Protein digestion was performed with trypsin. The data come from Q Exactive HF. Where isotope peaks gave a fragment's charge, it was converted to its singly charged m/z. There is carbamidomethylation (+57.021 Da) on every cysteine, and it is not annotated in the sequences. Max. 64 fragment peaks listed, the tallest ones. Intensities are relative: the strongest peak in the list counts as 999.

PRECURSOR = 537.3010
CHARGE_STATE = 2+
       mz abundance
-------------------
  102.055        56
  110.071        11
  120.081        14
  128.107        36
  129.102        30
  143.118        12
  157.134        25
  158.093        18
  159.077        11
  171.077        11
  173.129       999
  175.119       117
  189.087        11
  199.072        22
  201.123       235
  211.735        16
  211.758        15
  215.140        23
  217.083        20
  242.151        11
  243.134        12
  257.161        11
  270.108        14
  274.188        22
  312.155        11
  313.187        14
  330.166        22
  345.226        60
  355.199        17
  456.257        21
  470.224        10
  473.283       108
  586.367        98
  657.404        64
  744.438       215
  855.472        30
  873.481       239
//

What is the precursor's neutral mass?
The value is 1072.587 Da, the product of (m/z − 1.00728) and 2.

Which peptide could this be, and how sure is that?
SLESAIQAVR - secure, 99%

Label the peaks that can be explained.
y1 at 175.119; y2 at 274.188; y3 at 345.226; y4 at 473.283; y5 at 586.367; y6 at 657.404; y7 at 744.438; y8 at 873.481; b2 at 201.123; b3 at 330.166; y1-NH3 at 158.093; y2-NH3 at 257.161; y4-NH3 at 456.257; y8-H2O at 855.472; b3-H2O at 312.155; b5-H2O at 470.224; a2 at 173.129; int. SA at 159.077; int. ES-CO at 189.087; int. ES-H2O at 199.072; int. LE-CO at 215.140; int. ES at 217.083; int. IQ at 242.151; int. LE at 243.134; int. AIQ at 313.187; immonium E at 102.055

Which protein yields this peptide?
Chaperone protein ClpB (clpB1, Q0K9H5), residues 134 to 143.